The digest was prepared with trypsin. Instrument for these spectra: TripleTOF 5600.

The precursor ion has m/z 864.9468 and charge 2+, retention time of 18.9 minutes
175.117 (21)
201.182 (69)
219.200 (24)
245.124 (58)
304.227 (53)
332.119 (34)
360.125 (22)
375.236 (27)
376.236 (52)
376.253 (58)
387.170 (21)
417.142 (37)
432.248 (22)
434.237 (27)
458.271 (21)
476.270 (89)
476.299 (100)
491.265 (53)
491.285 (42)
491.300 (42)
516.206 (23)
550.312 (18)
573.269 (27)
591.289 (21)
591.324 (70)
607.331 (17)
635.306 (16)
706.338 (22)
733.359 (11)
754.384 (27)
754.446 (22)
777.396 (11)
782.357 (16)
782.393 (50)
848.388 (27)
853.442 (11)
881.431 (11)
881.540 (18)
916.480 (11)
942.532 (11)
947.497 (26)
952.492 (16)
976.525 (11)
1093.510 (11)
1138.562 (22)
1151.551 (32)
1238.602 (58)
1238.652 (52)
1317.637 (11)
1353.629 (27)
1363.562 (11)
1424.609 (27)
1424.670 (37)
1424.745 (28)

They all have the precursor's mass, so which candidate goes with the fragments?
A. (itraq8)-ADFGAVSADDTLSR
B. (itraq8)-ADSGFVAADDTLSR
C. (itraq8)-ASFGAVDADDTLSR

The peptide is (itraq8)-ADSGFVAADDTLSR (B). Matched b and y ions by option: 9 for A, 12 for B and 7 for C.

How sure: secure
Ion assignments: y1 (175.117), y2-NH3 (245.124), y3 (375.236), b1 (376.253), y4-H2O (458.271), b2 (491.285), a3 (550.312), y6 (706.338), b5 (782.393), y9 (947.497), b7 (952.492), b9 (1138.562), y11 (1151.551), y12 (1238.602), y13 (1353.629)